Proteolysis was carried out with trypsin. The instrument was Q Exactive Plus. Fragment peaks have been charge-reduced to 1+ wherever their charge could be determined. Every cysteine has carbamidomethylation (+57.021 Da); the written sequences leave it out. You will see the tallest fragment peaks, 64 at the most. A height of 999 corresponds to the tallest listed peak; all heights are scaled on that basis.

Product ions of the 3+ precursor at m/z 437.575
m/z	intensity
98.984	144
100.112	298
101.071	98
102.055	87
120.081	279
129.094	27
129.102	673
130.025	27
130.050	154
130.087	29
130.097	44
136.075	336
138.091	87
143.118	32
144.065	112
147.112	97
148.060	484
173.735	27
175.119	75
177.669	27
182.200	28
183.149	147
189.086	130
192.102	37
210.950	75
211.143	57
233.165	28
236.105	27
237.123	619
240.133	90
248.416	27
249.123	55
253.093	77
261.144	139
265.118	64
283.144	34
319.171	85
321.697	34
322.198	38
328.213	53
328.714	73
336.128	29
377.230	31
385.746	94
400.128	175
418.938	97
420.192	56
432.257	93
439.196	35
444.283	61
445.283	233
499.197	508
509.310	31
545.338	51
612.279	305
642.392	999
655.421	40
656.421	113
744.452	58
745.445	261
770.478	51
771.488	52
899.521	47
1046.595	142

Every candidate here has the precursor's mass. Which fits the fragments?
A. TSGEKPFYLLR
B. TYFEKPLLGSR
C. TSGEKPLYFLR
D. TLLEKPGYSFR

B. Matching the b and y ions to the spectrum gives 2 for A, 11 for B, 2 for C and 1 for D.

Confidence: 99%
Annotation: 102.055: Imm-E | 120.081: Imm-F | 136.075: Imm-Y | 175.119: y1 | 237.123: a2 | 265.118: b2 | 319.171: y3 | 321.697: y6^2 | 377.230: y7-NH3^2 | 385.746: y7^2 | 432.257: y4 | 545.338: y5 | 642.392: y6 | 770.478: y7 | 771.488: y7 13C | 899.521: y8 | 1046.595: y9